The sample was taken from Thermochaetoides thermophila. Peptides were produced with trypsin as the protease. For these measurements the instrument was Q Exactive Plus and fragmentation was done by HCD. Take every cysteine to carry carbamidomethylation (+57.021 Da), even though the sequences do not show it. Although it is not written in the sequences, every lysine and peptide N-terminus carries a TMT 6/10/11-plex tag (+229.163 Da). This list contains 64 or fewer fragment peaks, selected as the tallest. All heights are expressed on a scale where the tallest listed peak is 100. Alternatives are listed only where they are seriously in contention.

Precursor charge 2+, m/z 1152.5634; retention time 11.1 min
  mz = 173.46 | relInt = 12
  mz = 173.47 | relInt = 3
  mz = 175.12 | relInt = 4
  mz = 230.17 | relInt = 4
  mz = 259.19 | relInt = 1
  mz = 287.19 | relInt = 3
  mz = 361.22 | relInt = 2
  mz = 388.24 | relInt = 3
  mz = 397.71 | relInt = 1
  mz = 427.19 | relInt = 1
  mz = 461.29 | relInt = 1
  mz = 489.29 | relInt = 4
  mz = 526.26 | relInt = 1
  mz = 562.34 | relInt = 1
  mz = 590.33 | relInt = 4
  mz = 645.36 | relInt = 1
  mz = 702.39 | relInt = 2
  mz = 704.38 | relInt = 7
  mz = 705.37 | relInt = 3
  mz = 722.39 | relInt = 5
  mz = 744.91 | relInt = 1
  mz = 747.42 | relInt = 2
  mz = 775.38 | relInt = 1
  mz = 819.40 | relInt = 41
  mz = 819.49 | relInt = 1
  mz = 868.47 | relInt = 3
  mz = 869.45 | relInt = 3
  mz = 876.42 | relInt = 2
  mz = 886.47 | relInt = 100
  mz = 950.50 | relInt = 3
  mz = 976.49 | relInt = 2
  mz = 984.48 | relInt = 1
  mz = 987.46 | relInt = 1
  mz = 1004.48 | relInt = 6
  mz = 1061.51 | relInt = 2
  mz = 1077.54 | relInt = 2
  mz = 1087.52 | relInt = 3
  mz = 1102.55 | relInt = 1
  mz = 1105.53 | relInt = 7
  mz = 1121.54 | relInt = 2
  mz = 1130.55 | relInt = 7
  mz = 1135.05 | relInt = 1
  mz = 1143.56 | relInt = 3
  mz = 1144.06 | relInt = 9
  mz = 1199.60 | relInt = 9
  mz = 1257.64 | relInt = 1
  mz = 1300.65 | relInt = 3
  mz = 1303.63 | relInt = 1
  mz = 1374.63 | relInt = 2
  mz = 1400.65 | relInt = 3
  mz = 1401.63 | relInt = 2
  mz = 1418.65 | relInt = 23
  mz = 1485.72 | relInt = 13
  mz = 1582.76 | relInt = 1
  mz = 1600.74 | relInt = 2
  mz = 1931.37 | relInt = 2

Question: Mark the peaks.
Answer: y1 = 175.12; y3 = 361.22; y6 = 645.36; y7 = 702.39; y9 = 886.47; y11 = 1102.55; y12 = 1199.60; y13 = 1300.65; y15 = 1485.72; y16 = 1600.74; b1 = 287.19; b2 = 388.24; b3 = 489.29; b4 = 590.33; b5 = 704.38; b6 = 819.40; b7 = 876.42; b8 = 1004.48; b9 = 1105.53; b11 = 1303.63; b12 = 1418.65; y9-H2O = 868.47; y9-NH3 = 869.45; y10-NH3 = 984.48; b8-NH3 = 987.46; b9-H2O = 1087.52; b12-H2O = 1400.65; b12-NH3 = 1401.63; a1 = 259.19; a3 = 461.29; a4 = 562.34; a8 = 976.49; a9 = 1077.54; prec-H2O++ = 1143.56; prec-NH3++ = 1144.06; internal PSGGQ = 427.19; internal PSGGQV = 526.26; whole tag = 230.17

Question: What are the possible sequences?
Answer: {"GTTTNN[Deamidated]GQTPTDPSGGQVSVR": "99%"}

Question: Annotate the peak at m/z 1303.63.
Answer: Peak m/z 1303.63 -> b11: the first 11 residues (GTTTNNGQTPT), charge 1+.

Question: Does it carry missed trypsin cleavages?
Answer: There are none.

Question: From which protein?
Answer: Pumilio domain-containing protein (CTHT_0002090, G0RZ87, Chaetomium thermophilum), residues 912 to 932.